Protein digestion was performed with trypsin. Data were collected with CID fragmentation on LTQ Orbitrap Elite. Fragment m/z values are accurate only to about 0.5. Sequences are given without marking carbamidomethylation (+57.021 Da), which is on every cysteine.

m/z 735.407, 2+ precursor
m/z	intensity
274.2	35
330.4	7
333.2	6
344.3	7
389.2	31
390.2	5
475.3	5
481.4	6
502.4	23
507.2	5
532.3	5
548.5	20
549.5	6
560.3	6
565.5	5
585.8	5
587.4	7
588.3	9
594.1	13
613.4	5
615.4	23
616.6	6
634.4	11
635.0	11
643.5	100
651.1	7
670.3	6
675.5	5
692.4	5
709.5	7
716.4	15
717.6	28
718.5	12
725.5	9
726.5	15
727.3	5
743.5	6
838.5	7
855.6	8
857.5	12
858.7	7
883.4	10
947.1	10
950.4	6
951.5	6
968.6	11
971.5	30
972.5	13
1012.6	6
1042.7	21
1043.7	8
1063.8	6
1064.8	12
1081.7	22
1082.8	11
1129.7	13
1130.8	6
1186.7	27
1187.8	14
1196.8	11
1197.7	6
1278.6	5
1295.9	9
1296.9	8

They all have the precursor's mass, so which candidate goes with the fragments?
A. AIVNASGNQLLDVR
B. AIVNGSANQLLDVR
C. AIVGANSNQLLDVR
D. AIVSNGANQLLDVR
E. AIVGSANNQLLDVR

Option E.

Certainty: very strong
Matched peaks:
274.2  y2
389.2  y3
390.2  y3 isotope
481.4  b6-H2O
502.4  y4
565.5  y10++
594.1  y11++
613.4  b7
615.4  y5
616.6  y5 isotope
643.5  y12++
709.5  b8-H2O
725.5  y6-H2O
743.5  y6
838.5  b9-NH3
855.6  b9
857.5  y7
858.7  y7 isotope
950.4  b10-H2O
968.6  b10
971.5  y8
972.5  y8 isotope
1042.7  y9
1043.7  y9 isotope
1063.8  b11-H2O
1064.8  b11-NH3
1081.7  b11
1082.8  b11 isotope
1129.7  y10
1130.8  y10 isotope
1186.7  y11
1187.8  y11 isotope
1196.8  b12
1197.7  b12 isotope
1278.6  b13-NH3
1295.9  b13
1296.9  b13 isotope